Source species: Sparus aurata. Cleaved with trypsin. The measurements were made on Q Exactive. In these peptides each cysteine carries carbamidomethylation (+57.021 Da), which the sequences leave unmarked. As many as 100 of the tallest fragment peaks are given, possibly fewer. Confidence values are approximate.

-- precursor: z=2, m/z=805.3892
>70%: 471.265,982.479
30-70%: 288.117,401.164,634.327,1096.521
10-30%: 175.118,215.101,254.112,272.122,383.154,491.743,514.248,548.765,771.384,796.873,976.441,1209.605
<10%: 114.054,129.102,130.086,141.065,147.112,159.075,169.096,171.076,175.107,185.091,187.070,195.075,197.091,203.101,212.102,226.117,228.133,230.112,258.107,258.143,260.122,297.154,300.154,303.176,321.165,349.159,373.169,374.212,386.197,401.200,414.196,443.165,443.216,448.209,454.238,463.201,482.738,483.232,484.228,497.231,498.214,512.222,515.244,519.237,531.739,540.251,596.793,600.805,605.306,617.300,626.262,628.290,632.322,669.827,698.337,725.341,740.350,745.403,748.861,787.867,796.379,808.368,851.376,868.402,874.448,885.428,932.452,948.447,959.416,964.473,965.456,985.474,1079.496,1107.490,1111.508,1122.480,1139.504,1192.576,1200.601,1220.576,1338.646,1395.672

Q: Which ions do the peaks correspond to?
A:
175.118,y1
303.176,y2
374.212,y3
471.265,y4
634.327,y5
771.384,y6
885.428,y7
443.216,y7^2+
982.479,y8
491.743,y8^2+
1096.521,y9
548.765,y9^2+
1209.605,y10
605.306,y10^2+
1338.646,y11
669.827,y11^2+
1395.672,y12
698.337,y12^2+
748.861,y13^2+
114.054,b1
215.101,b2
272.122,b3
401.164,b4
514.248,b5
628.290,b6
725.341,b7
976.441,b9
1139.504,b10
454.238,y4-NH3
617.300,y5-NH3
868.402,y7-NH3
965.456,y8-NH3
483.232,y8-NH3^2+
1079.496,y9-NH3
540.251,y9-NH3^2+
1192.576,y10-NH3
596.793,y10-NH3^2+
740.350,y13-NH3^2+
197.091,b2-H2O
254.112,b3-H2O
383.154,b4-H2O
959.416,b9-NH3
1122.480,b10-NH3
373.169,a4
948.447,a9
1111.508,a10
796.379,precursor-H2O^2+
796.873,precursor-NH3^2+
141.065,int(TG-H2O)
159.075,int(TG)
169.096,int(PA)
187.070,int(GE)
212.102,int(NP)
228.133,int(LN)
288.117,int(TGE)
297.154,int(PAQ)
300.154,int(GEL)
349.159,int(PNH)
401.200,int(TGEL)
414.196,int(GELN)
463.201,int(NPNH)
512.222,int(PNHY)

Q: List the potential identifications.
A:
#1 (+42.01)-ATGELNPNHYPAQR [0.99]

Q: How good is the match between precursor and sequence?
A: Calc. m/z 805.3895, error -0.4 ppm.